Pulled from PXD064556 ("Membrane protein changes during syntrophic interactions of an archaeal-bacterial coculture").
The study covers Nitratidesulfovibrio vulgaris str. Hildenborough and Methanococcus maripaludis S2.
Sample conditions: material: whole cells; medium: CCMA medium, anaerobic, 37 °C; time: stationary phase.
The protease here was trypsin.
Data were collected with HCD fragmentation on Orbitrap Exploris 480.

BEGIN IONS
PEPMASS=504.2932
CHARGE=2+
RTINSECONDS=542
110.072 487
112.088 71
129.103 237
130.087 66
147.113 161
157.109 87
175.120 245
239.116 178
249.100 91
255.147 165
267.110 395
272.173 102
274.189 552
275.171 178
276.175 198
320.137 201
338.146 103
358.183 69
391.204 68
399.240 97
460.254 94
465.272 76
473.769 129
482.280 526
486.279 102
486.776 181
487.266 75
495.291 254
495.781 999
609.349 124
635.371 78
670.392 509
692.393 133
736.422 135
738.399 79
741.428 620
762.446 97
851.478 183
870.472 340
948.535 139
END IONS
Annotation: 175.120 y1 +R | 272.173 y2 +P | 609.349 y5 +VHT | 738.399 y6 +E | 851.478 y7 +I | 399.240 b3 +RIE | 635.371 b5 +VH | 736.422 b6 +T | 157.109 y1-H2O | 255.147 y2-NH3 | 495.291 parent-H2O²⁺ | 495.781 parent-NH3²⁺ | 110.072 imm. H | 112.088 imm. R-NH3
Possible identities: {"RIEVHTPR": "very high"}
PTMs: none
Theoretical neutral mass: 1006.5672 Da
Precursor error: +4.6 ppm
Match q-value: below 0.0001
Precursor neutral mass: 1006.572 Da
Probably mixed in: HEAPLPTSR/2 at m/z 504.27, with 267.110 b2 | 460.254 y4 | 670.392 y6 | 741.428 y7 | 870.472 y8